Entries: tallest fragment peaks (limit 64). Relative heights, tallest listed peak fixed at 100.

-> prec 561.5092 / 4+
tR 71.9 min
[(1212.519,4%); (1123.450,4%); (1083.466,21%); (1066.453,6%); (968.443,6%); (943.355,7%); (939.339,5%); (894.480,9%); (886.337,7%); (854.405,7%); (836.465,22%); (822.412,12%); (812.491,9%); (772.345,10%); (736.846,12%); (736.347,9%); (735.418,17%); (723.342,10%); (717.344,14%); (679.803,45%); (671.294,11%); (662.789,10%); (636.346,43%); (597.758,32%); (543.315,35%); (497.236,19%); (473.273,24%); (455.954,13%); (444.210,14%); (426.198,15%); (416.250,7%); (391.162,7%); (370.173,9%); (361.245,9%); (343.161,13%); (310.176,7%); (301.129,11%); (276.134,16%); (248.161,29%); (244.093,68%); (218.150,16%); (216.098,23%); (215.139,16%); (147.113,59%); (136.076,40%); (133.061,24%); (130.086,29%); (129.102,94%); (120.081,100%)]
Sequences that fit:
#1 DQVTAQEIFQDNHEDGPTAK, very strong
Theoretical neutral mass: 2242.0138 Da
Intensity explained: 66%
Cleavages seen: 13 of 19
Organism: Homo sapiens
Order not fixed by the main ion series: D1-Q2, A5-E7, F9-Q10, E14-D15, P17-T18
Interpreted peaks:
147.113	y1
218.150	y2
416.250	y4
473.273	y5
717.344	y7
854.405	y8
968.443	y9
1083.466	y10
679.803	y12 2+
736.347	y13 2+
244.093	b2
343.161	b3
444.210	b4
772.345	b7
129.102	y1-H2O
130.086	y1-NH3
1066.453	y10-NH3
597.758	y11-NH3 2+
671.294	y12-NH3 2+
426.198	b4-H2O
497.236	b5-H2O
216.098	a2
276.134	FQ internal
391.162	FQD internal
120.081	imm. F
736.846	y13 2+ isotope

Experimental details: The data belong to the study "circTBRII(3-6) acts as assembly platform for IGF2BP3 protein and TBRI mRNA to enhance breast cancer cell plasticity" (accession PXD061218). This sample is of Homo sapiens origin. Conditions of this sample: strain: MDA-MB-231; material: cell lysate; extract: RNA pull-down with biotinylated antisense probe, on-bead tryptic digest. The digestion used trypsin. Spectra from Orbitrap Exploris 480, fragmentation method HCD.